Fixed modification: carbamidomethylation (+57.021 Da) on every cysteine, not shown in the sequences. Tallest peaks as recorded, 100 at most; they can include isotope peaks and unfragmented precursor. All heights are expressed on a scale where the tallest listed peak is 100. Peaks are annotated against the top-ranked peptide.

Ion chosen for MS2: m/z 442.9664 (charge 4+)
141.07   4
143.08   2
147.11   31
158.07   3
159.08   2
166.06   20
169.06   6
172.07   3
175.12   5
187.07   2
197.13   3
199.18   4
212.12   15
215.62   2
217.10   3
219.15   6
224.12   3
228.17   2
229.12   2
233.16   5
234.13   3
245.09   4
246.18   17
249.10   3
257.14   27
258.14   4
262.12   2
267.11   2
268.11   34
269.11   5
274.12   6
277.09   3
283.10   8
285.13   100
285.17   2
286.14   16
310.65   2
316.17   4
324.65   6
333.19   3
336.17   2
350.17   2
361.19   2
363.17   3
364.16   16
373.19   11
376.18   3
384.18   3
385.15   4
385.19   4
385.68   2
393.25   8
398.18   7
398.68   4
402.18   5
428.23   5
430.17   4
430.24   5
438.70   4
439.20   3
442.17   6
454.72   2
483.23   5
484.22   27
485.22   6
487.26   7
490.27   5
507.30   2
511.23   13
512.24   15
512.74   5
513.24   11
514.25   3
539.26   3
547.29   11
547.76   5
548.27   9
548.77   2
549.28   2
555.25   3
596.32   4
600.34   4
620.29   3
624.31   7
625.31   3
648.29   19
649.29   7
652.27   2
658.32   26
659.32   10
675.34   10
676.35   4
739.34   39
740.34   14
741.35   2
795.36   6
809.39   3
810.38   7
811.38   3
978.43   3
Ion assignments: 141.07 -> internal Q[Ammonia-loss]G-CO, 147.11 -> y1+, 159.08 -> internal DA-CO, 169.06 -> internal Q[Ammonia-loss]G, 172.07 -> internal GN, 187.07 -> internal DA, 197.13 -> y3++, 228.17 -> y2-H2O+, 229.12 -> internal LD, 234.13 -> internal NF-CO, 246.18 -> y2+, 249.10 -> internal EH-H2O, 257.14 -> a2+, 258.14 -> a2+ iso1, 262.12 -> internal NF, 267.11 -> internal EH, 283.10 -> internal Q[Ammonia-loss]GN, 285.13 -> b2+, 286.14 -> b2+ iso1, 324.65 -> b5++, 361.19 -> internal NFV, 364.16 -> internal HPE, 393.25 -> y3+, 398.18 -> b6++, 398.68 -> b6++ iso1, 430.17 -> internal Q[Ammonia-loss]GNF, 438.70 -> parent-NH3++++, 454.72 -> b7++, 483.23 -> a4+, 490.27 -> y4-NH3+, 507.30 -> y4+, 511.23 -> b4+, 512.24 -> b8++, 512.74 -> b8++ iso1, 513.24 -> internal HFLD, 514.25 -> internal HFLD iso1, 547.29 -> y5-NH3+, 547.76 -> b9++, 620.29 -> a5+, 624.31 -> internal PEHFL, 648.29 -> b5+, 649.29 -> b5+ iso1, 658.32 -> y6-NH3+, 659.32 -> y6-NH3+ iso1, 675.34 -> y6+, 676.35 -> y6+ iso1, 739.34 -> internal PEHFLD, 740.34 -> internal PEHFLD iso1, 741.35 -> internal PEHFLD iso2, 795.36 -> b6+
Best match: FHPEHFLDAQ[Ammonia-loss]GNFVK
Est. probability: 65%
Next best: FHPEHFLDAQGN[Ammonia-loss]FVK, probability 25%
The doubt is over which residue is modified.
Neutral mass: 1767.836 Da

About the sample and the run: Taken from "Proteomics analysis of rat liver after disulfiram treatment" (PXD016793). This sample is of Rattus norvegicus origin. Recorded for this sample: strain: Sprague-Dawley; material: liver; treatment: disulfiram; dose: 100 mg/kg body weight; medium: standard diet; time: 12 weeks. Enzyme used for proteolysis: trypsin. Run on Q Exactive, fragmented with HCD.